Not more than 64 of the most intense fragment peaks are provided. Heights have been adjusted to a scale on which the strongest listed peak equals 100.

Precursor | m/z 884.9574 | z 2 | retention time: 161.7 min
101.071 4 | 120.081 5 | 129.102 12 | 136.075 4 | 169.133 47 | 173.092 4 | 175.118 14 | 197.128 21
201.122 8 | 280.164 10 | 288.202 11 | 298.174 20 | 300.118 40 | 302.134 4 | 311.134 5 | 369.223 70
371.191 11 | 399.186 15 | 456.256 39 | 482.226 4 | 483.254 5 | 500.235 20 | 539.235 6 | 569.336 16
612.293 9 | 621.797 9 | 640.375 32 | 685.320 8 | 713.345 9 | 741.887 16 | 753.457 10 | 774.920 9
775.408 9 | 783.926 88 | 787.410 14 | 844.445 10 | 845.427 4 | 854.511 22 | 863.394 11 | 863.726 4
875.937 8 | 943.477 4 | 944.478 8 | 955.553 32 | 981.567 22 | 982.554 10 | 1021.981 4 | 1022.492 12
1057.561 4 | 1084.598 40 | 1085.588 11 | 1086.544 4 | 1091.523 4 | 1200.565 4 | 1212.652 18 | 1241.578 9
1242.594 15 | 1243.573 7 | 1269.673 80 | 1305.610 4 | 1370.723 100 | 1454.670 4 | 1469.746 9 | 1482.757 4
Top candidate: SDPVTGQETTLALSPPR, near certain
Modifications: none | Chemical formula: C75H125N21O28 | Calculated mass: 1767.9003 Da | Precursor error: -0.0 ppm | Bonds covered: 14 of 16 | Protein's organism: Homo sapiens | Observed mass: 1767.900 Da | Residues the ladder does not order: S1-D2
Explained peaks: 101.071 -> imm(Q) | 169.133 -> int PV-CO | 175.118 -> y1 | 197.128 -> int PV | 201.122 -> int VT | 280.164 -> int PVT-H2O | 298.174 -> int PVT | 300.118 -> b3 | 369.223 -> y3 | 371.191 -> a4 | 399.186 -> b4 | 456.256 -> y4 | 482.226 -> b5-H2O | 483.254 -> int PVTGQ | 500.235 -> b5 | 569.336 -> y5 | 612.293 -> int PVTGQE | 640.375 -> y6 | 685.320 -> b7 | 753.457 -> y7 | 774.920 -> y15-H2O 2+ | 775.408 -> y15-NH3 2+ | 783.926 -> y15 2+ | 854.511 -> y8 | 955.553 -> y9 | 1084.598 -> y10 | 1200.565 -> b12 | 1212.652 -> y11 | 1269.673 -> y12 | 1370.723 -> y13

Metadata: Taxonomy: Homo sapiens. Conditions of this sample: fraction: 02. The spectra were recorded with HCD fragmentation.